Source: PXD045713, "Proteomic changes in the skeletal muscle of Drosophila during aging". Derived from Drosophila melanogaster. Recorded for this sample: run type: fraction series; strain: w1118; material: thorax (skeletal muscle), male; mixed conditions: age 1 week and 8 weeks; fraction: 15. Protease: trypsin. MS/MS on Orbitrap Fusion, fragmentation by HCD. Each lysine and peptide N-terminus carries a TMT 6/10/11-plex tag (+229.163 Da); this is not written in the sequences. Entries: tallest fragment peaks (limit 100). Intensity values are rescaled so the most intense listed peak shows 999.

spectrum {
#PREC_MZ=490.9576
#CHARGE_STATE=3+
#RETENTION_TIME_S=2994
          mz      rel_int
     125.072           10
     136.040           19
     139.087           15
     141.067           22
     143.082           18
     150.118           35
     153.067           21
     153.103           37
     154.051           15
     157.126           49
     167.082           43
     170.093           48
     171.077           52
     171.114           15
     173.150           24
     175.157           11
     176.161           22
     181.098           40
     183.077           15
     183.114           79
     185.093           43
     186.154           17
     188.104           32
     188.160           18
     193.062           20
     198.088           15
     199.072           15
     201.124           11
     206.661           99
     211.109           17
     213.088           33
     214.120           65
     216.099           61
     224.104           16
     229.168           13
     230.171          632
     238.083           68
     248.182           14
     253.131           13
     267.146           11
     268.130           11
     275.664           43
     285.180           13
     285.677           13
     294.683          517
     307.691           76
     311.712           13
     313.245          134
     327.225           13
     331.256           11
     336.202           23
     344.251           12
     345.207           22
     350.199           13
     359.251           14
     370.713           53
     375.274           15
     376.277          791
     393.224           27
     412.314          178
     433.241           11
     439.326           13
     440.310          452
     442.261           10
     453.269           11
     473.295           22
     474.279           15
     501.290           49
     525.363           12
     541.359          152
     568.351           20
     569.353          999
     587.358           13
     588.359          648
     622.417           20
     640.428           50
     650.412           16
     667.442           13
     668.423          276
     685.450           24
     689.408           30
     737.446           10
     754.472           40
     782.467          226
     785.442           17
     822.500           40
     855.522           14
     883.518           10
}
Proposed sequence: PIEVNTPDK [0.99]
Elemental formula: C60[13C]8H113N13[15N]2O20; Calculated mass: 1469.8495 Da; Precursor mass error: +1.0 ppm; Matched intensity: 78%; Backbone bonds with an ion: 7 of 8
Ions assigned: 569.35 (b(3)) | 376.28 (y(1)) | 588.36 (y(3)) | 230.17 (intact tag) | 294.68 (y(3) 2+) | 440.31 (b(2)) | 668.42 (b(4)) | 782.47 (b(5)) | 412.31 (a(2)) | 541.36 (a(3)) | 214.12 (int(VN)) | 216.10 (int(NT)) | 640.43 (a(4)) | 185.09 (int(PD-CO)) | 754.47 (a(5)) | 213.09 (int(PD)) | 188.10 (int(NT-CO)) | 689.41 (y(4)) | 393.22 (y(5)-H2O 2+) | 336.20 (y(4)-H2O 2+) | 473.30 (y(2)-H2O) | 345.21 (y(4) 2+) | 785.44 (y(5)-H2O) | 650.41 (b(4)-H2O) | 474.28 (y(2)-NH3) | 198.09 (int(NT-H2O)) | 359.25 (y(1)-NH3) | 855.52 (a(6)) | 327.23 (b(1)) | 285.68 (y(3)-H2O 2+) | 883.52 (b(6))